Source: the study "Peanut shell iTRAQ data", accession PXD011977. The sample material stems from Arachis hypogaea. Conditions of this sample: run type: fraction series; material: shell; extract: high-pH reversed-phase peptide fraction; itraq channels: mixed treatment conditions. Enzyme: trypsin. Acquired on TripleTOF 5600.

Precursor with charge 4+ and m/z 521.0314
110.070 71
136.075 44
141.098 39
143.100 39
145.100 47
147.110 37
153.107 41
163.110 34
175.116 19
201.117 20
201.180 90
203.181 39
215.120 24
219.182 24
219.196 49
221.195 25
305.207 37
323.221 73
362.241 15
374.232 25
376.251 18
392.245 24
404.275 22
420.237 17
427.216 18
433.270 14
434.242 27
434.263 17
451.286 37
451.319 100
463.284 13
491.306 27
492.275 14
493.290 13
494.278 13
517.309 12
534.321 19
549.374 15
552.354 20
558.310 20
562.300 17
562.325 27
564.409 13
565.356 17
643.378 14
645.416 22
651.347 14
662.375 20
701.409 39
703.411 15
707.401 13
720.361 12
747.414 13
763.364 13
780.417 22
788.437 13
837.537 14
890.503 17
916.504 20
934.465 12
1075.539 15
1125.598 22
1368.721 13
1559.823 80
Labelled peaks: {"y1": 451.319, "y3": 701.409, "y4": 788.437, "y9++": 651.347, "b1": 392.245, "b2": 493.290, "b5": 780.417, "b8-H2O": 1075.539, "imm Y": 136.075}
Peptide call: (itraq8)-STTGENAQLSSSYK(itraq8)
Probability correct: 0.90
Molecular formula: C74[13C]14H145N23[15N]2O32 | Theoretical neutral mass: 2080.0898 Da | Share of listed intensity explained: 16% | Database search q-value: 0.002 | Order taken from the database: T3-E5, N6-S10, S12-Y13